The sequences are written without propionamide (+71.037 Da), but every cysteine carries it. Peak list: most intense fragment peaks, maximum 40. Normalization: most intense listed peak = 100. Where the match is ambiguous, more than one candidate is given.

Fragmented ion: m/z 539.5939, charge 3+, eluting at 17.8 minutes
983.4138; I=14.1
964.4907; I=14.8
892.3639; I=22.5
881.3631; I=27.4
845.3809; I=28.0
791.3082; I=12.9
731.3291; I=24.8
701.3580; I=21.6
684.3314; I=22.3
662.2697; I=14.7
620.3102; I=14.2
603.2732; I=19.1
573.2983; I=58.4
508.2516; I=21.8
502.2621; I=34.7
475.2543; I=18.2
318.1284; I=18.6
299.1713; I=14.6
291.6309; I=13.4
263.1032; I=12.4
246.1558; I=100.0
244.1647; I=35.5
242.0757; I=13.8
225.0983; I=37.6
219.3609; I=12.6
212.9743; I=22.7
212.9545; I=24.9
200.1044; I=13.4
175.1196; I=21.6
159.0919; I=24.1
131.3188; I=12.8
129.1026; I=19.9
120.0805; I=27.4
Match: KPDDFQNAQAGSNPK
How sure: confident
Precursor error: +0.5 ppm; Intensity explained: 37%; Bond coverage: 7 of 14; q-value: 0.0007; Taxon: Bos taurus; Order not fixed by the main ion series: K1-F5, G11-N13, P14-K15
Peak annotations: {"120.08": "imm(F)", "129.10": "y1-H2O", "244.16": "y2", "502.26": "y5", "573.30": "y6", "603.27": "b5", "684.33": "y7-NH3", "701.36": "y7", "731.33": "b6", "845.38": "b7"}

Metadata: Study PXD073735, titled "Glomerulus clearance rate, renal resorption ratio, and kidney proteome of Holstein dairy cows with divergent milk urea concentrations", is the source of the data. Organism(s): Bos taurus. Recorded for this sample: strain: German Holstein; material: kidney cortex and medulla; medium: total mixed ration, 15% crude protein. The digestion used trypsin. The experiment used Q Exactive HF as its mass spectrometer.